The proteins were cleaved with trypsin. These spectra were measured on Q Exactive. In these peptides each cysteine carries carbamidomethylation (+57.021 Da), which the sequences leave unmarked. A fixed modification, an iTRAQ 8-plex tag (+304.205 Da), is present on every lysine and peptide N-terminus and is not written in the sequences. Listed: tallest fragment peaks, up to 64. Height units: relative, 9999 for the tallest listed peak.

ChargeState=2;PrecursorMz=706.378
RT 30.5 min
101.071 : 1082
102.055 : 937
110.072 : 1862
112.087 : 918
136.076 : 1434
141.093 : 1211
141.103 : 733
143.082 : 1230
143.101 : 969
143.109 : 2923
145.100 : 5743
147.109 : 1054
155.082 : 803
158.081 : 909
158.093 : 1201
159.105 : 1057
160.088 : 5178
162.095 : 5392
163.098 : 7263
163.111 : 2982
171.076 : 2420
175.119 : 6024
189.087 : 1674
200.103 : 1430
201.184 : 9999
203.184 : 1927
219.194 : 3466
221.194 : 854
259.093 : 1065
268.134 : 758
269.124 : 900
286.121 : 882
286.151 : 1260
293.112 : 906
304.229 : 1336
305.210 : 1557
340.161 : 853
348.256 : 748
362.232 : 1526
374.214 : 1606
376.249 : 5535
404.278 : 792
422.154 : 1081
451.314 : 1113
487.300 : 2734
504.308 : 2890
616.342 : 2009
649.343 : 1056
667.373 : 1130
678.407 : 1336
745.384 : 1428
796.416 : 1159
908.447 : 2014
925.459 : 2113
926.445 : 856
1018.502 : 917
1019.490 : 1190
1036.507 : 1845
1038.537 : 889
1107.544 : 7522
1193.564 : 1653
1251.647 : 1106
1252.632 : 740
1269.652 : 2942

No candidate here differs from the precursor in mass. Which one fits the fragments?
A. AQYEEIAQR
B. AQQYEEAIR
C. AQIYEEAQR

Answer A: AQYEEIAQR. The counts of b and y ions that match are 13 for A, 5 for B and 7 for C.

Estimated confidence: 99%
Interpreted peaks:
mz,ion
101.071,immonium Q
102.055,immonium E
112.087,immonium R-NH3
136.076,immonium Y
158.093,y1-NH3
175.119,y1
286.151,y2-NH3
305.210,whole tag
348.256,a1
374.214,y3
376.249,b1
422.154,internal-YEE
487.300,y4
504.308,b2
616.342,y5
667.373,b3
745.384,y6
796.416,b4
908.447,y7
925.459,b5
1018.502,y8-H2O
1019.490,y8-NH3
1036.507,y8
1038.537,b6